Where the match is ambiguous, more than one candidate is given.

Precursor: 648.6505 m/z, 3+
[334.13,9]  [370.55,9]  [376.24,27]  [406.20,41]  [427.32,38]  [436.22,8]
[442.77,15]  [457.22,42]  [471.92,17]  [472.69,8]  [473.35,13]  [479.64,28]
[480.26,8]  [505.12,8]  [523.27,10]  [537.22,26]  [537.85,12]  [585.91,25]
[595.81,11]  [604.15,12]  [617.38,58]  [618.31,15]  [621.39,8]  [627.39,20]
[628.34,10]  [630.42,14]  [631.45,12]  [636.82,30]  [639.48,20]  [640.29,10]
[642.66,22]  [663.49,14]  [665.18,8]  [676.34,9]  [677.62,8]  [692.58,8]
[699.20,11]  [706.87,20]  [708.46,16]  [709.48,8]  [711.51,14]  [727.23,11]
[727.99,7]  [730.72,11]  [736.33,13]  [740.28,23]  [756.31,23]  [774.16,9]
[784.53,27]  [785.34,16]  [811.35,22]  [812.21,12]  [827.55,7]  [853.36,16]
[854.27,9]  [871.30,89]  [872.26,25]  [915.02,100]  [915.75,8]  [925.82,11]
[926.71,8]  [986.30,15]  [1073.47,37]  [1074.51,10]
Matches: {"(+229.16)-GAVPWAFDPPGSDTNSP": 0.90}
Modified residues: a TMT 6/10/11-plex tag on the N-terminus; Elemental formula: C85[13C]4H127N20[15N]O28; Share of listed intensity explained: 39%; Bond coverage: 7 of 16; Protein match: Nitric oxide synthase 3 (NOS3, P29474); Position in protein: 1187-1203; Taxon: Homo sapiens; Residues the ladder does not order: G1-V3, P4-W5, P10-S16
Fragment assignments: 406.20 is b6²⁺; 457.22 is b3; 537.22 is b8²⁺; 585.91 is b9²⁺; 642.66 is p-H2O³⁺; 740.28 is b5; 774.16 is y8; 811.35 is b6; 812.21 is b6 13C; 871.30 is y9 or b15²⁺; 915.02 is b16²⁺; 986.30 is y10; 1073.47 is b8; 1074.51 is b8 13C

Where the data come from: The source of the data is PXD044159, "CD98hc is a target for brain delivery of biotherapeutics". The sample comes from Homo sapiens. Protease for the digest: trypsin. MS2 spectra: CID, acquired on Orbitrap Fusion. Fragments were measured at unit resolution, so match them within 0.5 m/z.